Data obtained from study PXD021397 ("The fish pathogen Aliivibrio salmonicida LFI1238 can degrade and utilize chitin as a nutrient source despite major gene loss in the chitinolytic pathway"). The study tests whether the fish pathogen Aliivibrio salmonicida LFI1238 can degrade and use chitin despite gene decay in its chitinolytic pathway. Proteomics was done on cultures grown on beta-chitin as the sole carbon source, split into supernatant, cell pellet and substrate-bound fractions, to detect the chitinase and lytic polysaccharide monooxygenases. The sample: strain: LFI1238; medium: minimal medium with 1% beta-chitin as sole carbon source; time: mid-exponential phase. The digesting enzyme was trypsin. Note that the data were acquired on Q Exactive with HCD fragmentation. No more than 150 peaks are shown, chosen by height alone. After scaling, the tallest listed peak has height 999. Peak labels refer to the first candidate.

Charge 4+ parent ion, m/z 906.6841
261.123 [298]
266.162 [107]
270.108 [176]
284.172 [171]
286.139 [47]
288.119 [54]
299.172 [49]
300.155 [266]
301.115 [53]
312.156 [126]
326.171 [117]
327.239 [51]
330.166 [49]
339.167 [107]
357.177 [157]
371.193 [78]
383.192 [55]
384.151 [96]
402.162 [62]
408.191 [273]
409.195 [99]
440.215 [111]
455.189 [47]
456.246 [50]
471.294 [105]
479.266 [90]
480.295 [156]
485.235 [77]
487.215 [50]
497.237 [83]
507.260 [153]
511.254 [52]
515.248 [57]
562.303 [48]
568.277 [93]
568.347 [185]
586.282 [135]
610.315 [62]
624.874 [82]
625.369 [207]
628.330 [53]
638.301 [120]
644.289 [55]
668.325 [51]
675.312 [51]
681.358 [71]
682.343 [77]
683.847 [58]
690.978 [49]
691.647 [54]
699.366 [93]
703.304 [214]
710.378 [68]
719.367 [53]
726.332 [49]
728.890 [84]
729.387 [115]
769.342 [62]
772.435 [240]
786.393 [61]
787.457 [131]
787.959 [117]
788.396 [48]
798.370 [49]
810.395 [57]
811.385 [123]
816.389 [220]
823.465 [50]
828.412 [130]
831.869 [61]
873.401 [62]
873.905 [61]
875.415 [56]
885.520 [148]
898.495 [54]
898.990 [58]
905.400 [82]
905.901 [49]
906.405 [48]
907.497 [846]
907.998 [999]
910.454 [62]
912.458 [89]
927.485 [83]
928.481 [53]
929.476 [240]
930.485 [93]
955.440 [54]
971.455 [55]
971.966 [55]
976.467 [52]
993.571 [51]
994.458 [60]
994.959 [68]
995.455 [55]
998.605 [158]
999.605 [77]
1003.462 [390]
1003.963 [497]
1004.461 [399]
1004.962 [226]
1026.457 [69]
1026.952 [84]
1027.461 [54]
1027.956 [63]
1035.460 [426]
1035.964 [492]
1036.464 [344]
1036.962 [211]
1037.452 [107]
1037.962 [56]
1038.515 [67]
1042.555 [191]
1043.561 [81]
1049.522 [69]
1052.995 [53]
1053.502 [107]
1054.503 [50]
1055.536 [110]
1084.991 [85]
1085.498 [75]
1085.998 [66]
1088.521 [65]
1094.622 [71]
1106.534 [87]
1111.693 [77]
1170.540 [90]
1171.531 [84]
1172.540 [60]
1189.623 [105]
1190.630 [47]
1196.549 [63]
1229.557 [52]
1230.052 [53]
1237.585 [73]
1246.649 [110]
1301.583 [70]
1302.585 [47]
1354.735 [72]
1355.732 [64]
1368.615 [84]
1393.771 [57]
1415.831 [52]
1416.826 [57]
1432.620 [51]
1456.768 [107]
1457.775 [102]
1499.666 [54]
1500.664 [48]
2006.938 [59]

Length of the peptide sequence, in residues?
A total of 32 residues.

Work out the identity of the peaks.
284.172 → y2 +HK
480.295 → y4 +PV
875.415 → y7 +TM(+15.99)M(+15.99)
976.467 → y8 +T
1170.540 → y10 +GH
1301.583 → y11 +M
1432.620 → y12 +M
831.869 → y14^2+ +VM
1035.460 → y17^2+ +PYF
1084.991 → y18^2+ +V
300.155 → b3 +AID
371.193 → b4 +A
485.235 → b5 +N
586.282 → b6 +T
699.366 → b7 +L
828.412 → b8 +E
927.485 → b9 +V
1055.536 → b10 +Q
266.162 → y2-H2O
912.458 → y8-CH4SO
1049.522 → y9-CH4SO
1106.534 → y10-CH4SO
1237.585 → y11-CH4SO
1368.615 → y12-CH4SO
1499.666 → y13-CH4SO
1003.462 → y17-CH4SO^2+
1026.457 → y17-H2O^2+
1052.995 → y18-CH4SO^2+
568.277 → b6-H2O
681.358 → b7-H2O
682.343 → b7-NH3
810.395 → b8-H2O
811.385 → b8-NH3
910.454 → b9-NH3
1038.515 → b10-NH3
270.108 → DTA-H2O internal
288.119 → DTA internal
301.115 → DAN internal
312.156 → LDT-H2O internal
330.166 → LDT internal
339.167 → EVQ-H2O internal
357.177 → EVQ internal
402.162 → DANT internal
408.191 → PYF internal
456.246 → VQLD internal
507.260 → VPYF internal
638.301 → PYFVM internal
769.342 → PYFVMM internal
409.195 → PYF internal isotope
928.481 → b9 isotope
1003.963 → y17-CH4SO^2+ isotope
1004.461 → y17-CH4SO^2+ 2nd isotope
1004.962 → y17-CH4SO^2+ 3rd isotope
1026.952 → y17-H2O^2+ isotope
1027.461 → y17-H2O^2+ 2nd isotope
1027.956 → y17-H2O^2+ 3rd isotope
1035.964 → y17^2+ isotope
1036.464 → y17^2+ 2nd isotope
1036.962 → y17^2+ 3rd isotope
1053.502 → y18-CH4SO^2+ isotope
1085.498 → y18^2+ isotope
1085.998 → y18^2+ 2nd isotope
1302.585 → y11 isotope
1500.664 → y13-CH4SO isotope

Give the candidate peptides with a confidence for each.
AIDANTLEVQLDTAVPYFVMMMGHTTM(+15.99)M(+15.99)PVHK, probability 99%

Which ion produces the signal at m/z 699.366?
m/z 699.366 is labelled b7, which refers to the first 7 residues (AIDANTL), charge 1+.